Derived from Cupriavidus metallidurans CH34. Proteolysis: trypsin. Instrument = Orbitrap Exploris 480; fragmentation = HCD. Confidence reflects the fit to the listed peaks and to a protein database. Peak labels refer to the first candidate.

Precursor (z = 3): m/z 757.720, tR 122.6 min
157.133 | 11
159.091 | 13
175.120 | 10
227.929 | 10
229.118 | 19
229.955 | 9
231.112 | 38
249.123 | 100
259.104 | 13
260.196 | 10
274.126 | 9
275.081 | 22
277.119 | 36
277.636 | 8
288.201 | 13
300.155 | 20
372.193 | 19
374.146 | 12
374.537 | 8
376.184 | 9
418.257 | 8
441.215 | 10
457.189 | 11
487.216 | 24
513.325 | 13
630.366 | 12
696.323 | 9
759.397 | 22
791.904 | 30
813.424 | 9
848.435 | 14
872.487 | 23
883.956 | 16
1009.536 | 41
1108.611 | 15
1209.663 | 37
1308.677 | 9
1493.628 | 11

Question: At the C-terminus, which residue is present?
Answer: Lysine (K).

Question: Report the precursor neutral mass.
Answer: It is 2270.138 Da, since (m/z − 1.00728) × 3 gives that value.

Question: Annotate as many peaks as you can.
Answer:
int LD	229.12
a2	249.12
b2-H2O	259.10
y2	260.20
int C[+57.0215]N	275.08
b2	277.12
int LDA	300.16
b3-H2O	372.19
int FLD	376.18
b4-H2O	487.22
y5	630.37
y6	759.40
y13++	791.90
y14++	848.44
y7	872.49
y15++	883.96
y8	1009.54
y9	1108.61
y10	1209.66

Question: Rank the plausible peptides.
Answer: EFLDAIC[+57.0215]NVTVHIENQQLK
Est. probability: 0.99